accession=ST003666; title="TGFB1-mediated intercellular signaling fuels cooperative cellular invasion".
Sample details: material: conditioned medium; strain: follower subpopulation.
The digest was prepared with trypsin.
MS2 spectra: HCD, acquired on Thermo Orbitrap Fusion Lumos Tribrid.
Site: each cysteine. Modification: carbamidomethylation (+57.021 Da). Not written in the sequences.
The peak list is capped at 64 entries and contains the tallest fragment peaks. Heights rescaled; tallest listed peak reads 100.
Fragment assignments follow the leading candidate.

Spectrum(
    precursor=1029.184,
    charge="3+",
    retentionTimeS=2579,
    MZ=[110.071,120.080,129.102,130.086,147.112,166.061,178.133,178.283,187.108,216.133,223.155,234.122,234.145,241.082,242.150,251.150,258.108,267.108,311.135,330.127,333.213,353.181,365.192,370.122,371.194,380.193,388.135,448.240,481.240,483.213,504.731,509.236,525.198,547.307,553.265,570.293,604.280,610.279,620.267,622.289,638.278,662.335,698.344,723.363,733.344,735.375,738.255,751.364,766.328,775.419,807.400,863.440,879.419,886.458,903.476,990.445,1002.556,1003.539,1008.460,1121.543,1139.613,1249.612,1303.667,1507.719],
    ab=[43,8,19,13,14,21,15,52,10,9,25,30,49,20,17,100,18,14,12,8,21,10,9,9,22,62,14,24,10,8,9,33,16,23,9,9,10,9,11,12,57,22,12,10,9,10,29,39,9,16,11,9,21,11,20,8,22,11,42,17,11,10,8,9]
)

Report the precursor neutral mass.
Neutral mass = 3 × (m/z − 1.00728) = 3084.530 Da.

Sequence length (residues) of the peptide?
Its length is 26 residues.

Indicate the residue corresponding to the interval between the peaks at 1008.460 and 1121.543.
The difference is 113.083, which corresponds to leucine or isoleucine (L/I), residue mass 113.084.

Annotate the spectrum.
y1 +K = 147.11, y2 +S = 234.15, y3 +V = 333.21, y4 +D = 448.24, y5 +V = 547.31, y6 +D = 662.34, y7 +I = 775.42, y8 +Q = 903.48, y9 +V = 1002.56, y10 +H = 1139.61, b2 +LH = 251.15, b3 +E = 380.19, b4 +E = 509.24, b5 +E = 638.28, b6 +I = 751.36, b7 +Q = 879.42, b8 +E = 1008.46, b8 2+ = 504.73, b9 +L = 1121.54, b10 +Q = 1249.61, y1-H2O = 129.10, y1-NH3 = 130.09, y2-H2O = 216.13, y8-NH3 = 886.46, y13-NH3 = 1507.72, b5-H2O = 620.27, b6-H2O = 733.34, b8-H2O = 990.45, a2 = 223.16, a4 = 481.24, a5 = 610.28, a6 = 723.36, int. VS = 187.11, int. IQ = 242.15, int. QE = 258.11, int. HE = 267.11, int. DVD = 330.13, int. EIQ-H2O = 353.18, int. QHV = 365.19, int. EEE-H2O = 370.12, int. EIQ = 371.19, int. EEE = 388.14, imm H = 110.07

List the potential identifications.
  LHEEEIQELQAQIQEQHVQIDVDVSK - 0.99

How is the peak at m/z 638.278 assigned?
The peak at m/z 638.278 is b5: the first 5 residues (LHEEE), charge 1+.

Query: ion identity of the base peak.
m/z 251.150: b2, the first 2 residues (LH), charge 1+.

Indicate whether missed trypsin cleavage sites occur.
Count: 0.

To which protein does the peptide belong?
Vimentin (VIM, P08670), residues 237 to 262.